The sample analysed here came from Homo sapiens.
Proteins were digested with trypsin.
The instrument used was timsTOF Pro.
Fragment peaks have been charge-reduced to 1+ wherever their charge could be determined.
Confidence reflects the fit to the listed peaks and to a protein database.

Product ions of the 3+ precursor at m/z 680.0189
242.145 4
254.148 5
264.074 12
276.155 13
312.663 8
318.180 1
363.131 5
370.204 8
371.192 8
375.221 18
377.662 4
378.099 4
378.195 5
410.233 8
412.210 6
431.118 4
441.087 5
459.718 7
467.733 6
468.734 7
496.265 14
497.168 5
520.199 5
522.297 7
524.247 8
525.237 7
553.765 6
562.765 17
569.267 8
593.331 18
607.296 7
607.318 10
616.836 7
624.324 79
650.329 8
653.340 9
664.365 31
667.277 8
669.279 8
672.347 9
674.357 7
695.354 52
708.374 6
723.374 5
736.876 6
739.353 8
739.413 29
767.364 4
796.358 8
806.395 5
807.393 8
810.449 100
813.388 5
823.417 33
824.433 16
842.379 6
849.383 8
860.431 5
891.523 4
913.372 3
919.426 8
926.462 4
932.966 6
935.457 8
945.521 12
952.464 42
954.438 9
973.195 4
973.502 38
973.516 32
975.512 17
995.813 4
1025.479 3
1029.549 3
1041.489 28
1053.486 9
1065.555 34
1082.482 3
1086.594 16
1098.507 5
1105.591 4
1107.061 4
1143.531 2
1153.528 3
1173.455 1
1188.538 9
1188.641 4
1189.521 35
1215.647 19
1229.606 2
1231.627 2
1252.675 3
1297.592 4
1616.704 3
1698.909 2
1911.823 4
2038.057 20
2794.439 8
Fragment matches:
496.265 y4
624.324 y6 +GA
312.663 y6(2+)
695.354 y7 +A
823.417 y8 +Q
412.210 y8(2+)
952.464 y9 +E
1065.555 y10 +L
650.329 y12(2+) +AY
739.413 b7
370.204 b7(2+)
810.449 b8 +A
973.516 b9 +Y
1086.594 b10 +L
1215.647 b11 +E
672.347 b12(2+) +Q
607.296 y6-NH3
806.395 y8-NH3
467.733 y9-H2O(2+)
945.521 a9
674.357 precursor-NH3(3+)
2038.057 precursor
371.192 int LEQ
Candidate peptides:
1. GRPDSLLAYLEQAGASPHR, probability 90%
Modified residues: none; Formula: C88H140N28O28; Matched intensity: 48%; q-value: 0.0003; Neutral mass: 2037.035 Da; Residues the ladder does not order: G1-L7, G14-A15, S16-R19